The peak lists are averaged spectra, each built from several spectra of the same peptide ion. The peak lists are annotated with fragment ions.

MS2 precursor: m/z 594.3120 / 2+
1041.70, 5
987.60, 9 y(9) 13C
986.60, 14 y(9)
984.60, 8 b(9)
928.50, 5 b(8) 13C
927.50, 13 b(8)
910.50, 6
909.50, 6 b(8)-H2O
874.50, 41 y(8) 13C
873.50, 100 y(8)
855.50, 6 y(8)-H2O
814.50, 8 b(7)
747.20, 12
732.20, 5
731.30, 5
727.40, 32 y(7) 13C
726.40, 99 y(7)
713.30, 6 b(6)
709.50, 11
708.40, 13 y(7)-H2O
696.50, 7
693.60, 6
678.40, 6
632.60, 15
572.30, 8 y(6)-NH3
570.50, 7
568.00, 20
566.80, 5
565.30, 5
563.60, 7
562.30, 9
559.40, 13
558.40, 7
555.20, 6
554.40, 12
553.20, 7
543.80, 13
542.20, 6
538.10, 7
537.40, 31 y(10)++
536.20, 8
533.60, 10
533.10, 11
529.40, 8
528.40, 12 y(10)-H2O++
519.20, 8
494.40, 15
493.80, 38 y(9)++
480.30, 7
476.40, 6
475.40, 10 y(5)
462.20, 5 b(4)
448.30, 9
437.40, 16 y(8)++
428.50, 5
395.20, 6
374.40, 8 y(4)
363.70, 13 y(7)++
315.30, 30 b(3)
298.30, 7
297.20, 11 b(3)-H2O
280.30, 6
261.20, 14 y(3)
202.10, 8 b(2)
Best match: NSLFHNTLGGK
Chance of being right: 99%
Modifications: none
Elemental formula: C52H82N16O16
Calculated mass: 1186.6095 Da
Share of listed intensity explained: 64%
Protein match: Farnesyl pyrophosphate synthase (fps1, O14230)
Location: 40-50
Species: Schizosaccharomyces pombe
Residues the ladder does not order: H5-N6, G10-K11

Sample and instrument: Species sampled: Schizosaccharomyces pombe. Fragmentation | CID. The fragment scans are low resolution (about ±0.5 m/z).